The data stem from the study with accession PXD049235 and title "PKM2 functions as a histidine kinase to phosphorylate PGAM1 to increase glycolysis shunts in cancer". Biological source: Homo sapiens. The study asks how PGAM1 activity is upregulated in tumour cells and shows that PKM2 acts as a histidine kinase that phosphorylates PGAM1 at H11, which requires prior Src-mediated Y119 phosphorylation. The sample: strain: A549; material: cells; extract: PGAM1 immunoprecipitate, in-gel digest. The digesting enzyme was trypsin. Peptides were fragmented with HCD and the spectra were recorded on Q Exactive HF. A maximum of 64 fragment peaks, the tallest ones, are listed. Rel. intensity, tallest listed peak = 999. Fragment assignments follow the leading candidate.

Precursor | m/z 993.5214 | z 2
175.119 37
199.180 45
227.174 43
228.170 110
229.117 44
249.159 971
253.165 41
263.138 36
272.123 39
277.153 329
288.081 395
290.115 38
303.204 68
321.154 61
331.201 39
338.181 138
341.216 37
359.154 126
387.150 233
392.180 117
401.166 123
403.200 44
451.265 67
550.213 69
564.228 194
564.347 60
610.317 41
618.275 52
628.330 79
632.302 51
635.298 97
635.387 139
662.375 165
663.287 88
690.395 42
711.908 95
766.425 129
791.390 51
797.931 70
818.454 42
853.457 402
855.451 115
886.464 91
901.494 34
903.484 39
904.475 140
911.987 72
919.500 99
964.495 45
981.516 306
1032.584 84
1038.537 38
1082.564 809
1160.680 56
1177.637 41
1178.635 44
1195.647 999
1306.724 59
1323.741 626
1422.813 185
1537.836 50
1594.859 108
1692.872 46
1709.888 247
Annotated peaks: 175.119 [y1], 690.395 [y6], 818.454 [y7], 919.500 [y8], 1032.584 [y9], 1160.680 [y10], 1709.888 [y15], 855.451 [y15++], 911.987 [y16++], 277.153 [b2], 901.494 [y8-H2O], 1692.872 [y15-NH3], 249.159 [a2], 272.123 [int GDV], 288.081 [int DGD], 290.115 [int SMA], 387.150 [int DGDV], 392.180 [int IYD], 403.200 [int SMAI]
Possible sequences: {"YIYDGDVKLTQSMAIIR": "65%", "YYIDGDVKLTQSMAIIR": "10%", "something else": "25%"}
Two adjacent residues could be the other way round.